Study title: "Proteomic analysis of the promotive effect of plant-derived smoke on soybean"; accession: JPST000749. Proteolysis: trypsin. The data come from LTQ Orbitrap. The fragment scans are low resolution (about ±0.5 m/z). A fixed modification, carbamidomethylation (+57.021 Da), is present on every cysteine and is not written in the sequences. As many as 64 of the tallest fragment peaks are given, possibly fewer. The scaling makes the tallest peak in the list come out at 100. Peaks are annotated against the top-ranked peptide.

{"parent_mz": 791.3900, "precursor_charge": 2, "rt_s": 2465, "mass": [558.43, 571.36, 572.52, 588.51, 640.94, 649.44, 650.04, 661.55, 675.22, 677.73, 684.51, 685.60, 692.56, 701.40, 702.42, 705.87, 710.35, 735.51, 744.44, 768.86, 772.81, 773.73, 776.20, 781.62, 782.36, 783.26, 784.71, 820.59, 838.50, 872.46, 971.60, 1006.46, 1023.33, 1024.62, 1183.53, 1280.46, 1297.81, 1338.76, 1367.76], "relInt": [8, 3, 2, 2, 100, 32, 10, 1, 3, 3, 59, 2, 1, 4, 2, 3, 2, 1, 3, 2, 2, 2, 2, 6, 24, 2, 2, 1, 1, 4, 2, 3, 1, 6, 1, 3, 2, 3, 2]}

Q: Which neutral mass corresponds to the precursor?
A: M = (m/z − 1.00728) × 2 = 1580.765 Da.

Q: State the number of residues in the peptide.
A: Peptide length = 14 residues.

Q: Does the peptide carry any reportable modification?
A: None.

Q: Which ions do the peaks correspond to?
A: 558.43: y(5), 744.44: y(6), 872.46: y(7), 640.94: y(11)^2, 684.51: y(12)^2, 710.35: b(7), 838.50: b(8), 1024.62: b(9), 1338.76: b(12), 1006.46: b(9)-H2O, 782.36: precursor-H2O^2

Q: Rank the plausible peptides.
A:
1) TLSPPDVQWPGCPK - 99%

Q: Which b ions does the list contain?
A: b7, b8, b9 and b12.

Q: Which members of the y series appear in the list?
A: y5, y6, y7, y11 and y12.